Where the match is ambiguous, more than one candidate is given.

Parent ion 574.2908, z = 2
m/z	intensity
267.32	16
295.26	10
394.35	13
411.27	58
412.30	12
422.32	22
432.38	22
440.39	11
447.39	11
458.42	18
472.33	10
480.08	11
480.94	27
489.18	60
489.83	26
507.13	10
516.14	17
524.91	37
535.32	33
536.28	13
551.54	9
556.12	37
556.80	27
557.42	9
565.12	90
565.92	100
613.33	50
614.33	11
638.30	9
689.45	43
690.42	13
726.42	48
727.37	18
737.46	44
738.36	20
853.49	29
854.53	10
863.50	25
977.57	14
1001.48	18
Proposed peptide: VANHLSDYTK
Confidence: 99%
PTMs: none | Chemical formula: C50H78N14O17 | Calculated monoisotopic mass: 1146.5669 Da | Cleavages seen: 7 of 9 | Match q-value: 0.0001 | Precursor neutral mass: 1146.567 Da | Order not shown by the fragments: S6-D7, Y8-T9
Identified fragments: 411.27 is y3, 412.30 is y3 isotope, 422.32 is b4, 432.38 is y7++, 489.18 is y8++, 524.91 is y9++, 535.32 is b5, 536.28 is b5 isotope, 565.12 is prec-H2O++, 613.33 is y5, 614.33 is y5 isotope, 726.42 is y6, 727.37 is y6 isotope, 737.46 is b7, 738.36 is b7 isotope, 863.50 is y7, 977.57 is y8, 1001.48 is b9

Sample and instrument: The study covers Bathymodiolus thermophilus and Bathymodiolus azoricus. Peptides were produced with trypsin as the protease. The fragment scans are low resolution (about ±0.5 m/z).